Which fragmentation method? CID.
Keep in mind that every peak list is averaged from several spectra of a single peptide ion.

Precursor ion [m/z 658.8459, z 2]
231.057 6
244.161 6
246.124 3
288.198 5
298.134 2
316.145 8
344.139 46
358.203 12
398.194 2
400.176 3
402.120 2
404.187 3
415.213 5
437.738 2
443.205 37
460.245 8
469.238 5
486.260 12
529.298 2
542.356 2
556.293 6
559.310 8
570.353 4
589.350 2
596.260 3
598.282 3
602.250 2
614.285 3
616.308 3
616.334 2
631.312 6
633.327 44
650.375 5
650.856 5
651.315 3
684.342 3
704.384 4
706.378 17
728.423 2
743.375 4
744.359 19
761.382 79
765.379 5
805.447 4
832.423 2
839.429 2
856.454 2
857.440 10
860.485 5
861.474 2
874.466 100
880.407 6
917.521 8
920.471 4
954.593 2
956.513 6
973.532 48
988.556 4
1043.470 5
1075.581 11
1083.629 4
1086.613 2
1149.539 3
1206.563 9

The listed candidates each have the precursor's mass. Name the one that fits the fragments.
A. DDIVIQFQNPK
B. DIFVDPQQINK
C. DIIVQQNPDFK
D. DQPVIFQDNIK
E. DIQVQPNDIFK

The peptide is DDIVIQFQNPK (A). In terms of matched b and y ions, the counts are 14 for A, 0 for B, 0 for C, 0 for D and 1 for E.

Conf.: 99%
Fragment ions:
874.466,y(7)
761.382,y(6)
973.532,y(8)
344.139,b(3)
633.327,y(5)
443.205,b(4)
744.359,y(6)-NH3
358.203,y(3)
486.260,y(4)
857.440,y(7)-NH3
316.145,a(3)
556.293,b(5)
244.161,y(2)
231.057,b(2)
956.513,y(8)-NH3
469.238,y(4)-NH3
415.213,a(4)
684.342,b(6)
404.187,int. QFQ
1086.613,y(9)
437.738,y(7)++